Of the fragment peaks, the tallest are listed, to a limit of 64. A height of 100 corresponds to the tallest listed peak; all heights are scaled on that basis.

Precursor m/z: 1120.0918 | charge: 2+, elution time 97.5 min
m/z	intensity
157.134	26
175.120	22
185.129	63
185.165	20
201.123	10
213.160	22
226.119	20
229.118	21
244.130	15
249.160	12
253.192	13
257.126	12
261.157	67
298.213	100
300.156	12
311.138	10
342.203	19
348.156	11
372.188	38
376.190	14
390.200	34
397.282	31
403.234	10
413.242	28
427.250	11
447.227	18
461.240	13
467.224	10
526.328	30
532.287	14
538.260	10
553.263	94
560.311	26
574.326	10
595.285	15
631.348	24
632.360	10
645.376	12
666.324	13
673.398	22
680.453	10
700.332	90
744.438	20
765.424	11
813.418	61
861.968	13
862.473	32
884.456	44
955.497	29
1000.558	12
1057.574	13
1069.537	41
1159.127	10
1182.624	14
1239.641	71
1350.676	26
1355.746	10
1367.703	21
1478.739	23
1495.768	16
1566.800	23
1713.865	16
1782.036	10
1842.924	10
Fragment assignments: 298.213 b3; 553.263 y4; 700.332 y5; 1239.641 y11; 261.157 y2; 185.129 b2; 813.418 y6; 884.456 y7; 1069.537 y9; 372.188 y3-H2O; 390.200 y3; 397.282 b4; 526.328 b5; 955.497 y8; 157.134 a2; 1350.676 y12-NH3; 1566.800 y14; 1478.739 y13-NH3; 673.398 b6; 213.160 internal IV; 1367.703 y12; 229.118 internal VE; 744.438 b7; 185.165 internal IV-CO; 342.203 internal IVE; 447.227 internal VEFA; 1713.865 y15; 1495.768 y13; 244.130 y2-NH3; 1182.624 y10; 376.190 internal VEF; 1057.574 b10; 1000.558 b9; 257.126 internal QQ; 348.156 internal EFA; 403.234 internal AALF; 201.123 internal VE-CO; 1842.924 y16; 1355.746 b13; 311.138 internal FY
Peptide: AIIVEFAQQGLNAALFYENK - near certain
Chemical formula: C104H159N25O30; Theoretical neutral mass: 2238.1685 Da; Bond coverage: 17 of 19; Species: Homo sapiens; Order not shown by the fragments: A1-I2, N19-K20

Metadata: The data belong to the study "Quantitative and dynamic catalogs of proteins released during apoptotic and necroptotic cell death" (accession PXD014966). The analysed material came from Homo sapiens. The study maps proteins released by human myeloid cells undergoing TNF-induced apoptosis or necroptosis using label-free proteomics in time-course experiments. These runs are total proteomes of cells treated with vehicle, a caspase inhibitor, or TNF plus a SMAC mimetic for 1 to 7 hours. Enzyme: trypsin. Precursors were fragmented using HCD.